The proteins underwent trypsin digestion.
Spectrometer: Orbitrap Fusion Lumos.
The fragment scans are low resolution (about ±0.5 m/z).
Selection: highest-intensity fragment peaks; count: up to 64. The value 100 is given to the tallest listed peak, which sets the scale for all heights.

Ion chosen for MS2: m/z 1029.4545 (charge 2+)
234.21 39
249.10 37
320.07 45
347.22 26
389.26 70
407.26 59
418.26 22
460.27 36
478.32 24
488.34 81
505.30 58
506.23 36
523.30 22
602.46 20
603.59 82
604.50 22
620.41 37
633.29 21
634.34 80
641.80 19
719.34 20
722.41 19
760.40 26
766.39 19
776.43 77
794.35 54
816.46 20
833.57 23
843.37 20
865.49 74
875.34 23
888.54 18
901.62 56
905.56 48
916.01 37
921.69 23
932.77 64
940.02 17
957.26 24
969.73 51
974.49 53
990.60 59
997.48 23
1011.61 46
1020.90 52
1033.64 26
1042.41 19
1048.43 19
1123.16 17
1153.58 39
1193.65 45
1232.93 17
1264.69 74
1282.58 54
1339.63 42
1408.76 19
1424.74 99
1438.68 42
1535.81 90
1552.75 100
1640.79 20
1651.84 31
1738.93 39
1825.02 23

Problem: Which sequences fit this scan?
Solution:
1. (pyro)-QHASVQC(cam)AC(cam)QEGVDSAISK - 99%

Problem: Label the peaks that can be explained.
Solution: 234.21 = y2 +SK, 347.22 = y3 +I, 418.26 = y4 +A, 505.30 = y5 +S, 620.41 = y6 +D, 719.34 = y7 +V, 905.56 = y9 +EG, 1033.64 = y10 +Q, 1193.65 = y11 +C(cam), 1264.69 = y12 +A, 1424.74 = y13 +C(cam), 1552.75 = y14 +Q, 1651.84 = y15 +V, 1738.93 = y16 +S, 249.10 = b2 +(pyro)-QH, 320.07 = b3 +A, 407.26 = b4 +S, 634.34 = b6 +VQ, 794.35 = b7 +C(cam), 865.49 = b8 +A, 1153.58 = b10 +C(cam)Q, 1282.58 = b11 +E, 641.80 = b11++, 1339.63 = b12 +G, 1438.68 = b13 +V, 1640.79 = b15 +DS, 1825.02 = b17 +AI, 602.46 = y6-H2O, 888.54 = y9-NH3, 389.26 = b4-H2O, 488.34 = b5-H2O, 478.32 = a5, 766.39 = a7, 997.48 = a9, 776.43 = y8 or b7-H2O, 1020.90 = p-H2O++

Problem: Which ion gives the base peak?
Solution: For m/z 1552.75, the assignment is y14: the last 14 residues (QCACQEGVDSAISK), charge 1+.

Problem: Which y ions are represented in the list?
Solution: y2, y3, y4, y5, y6, y7, y9, y10, y11, y12, y13, y14, y15 and y16.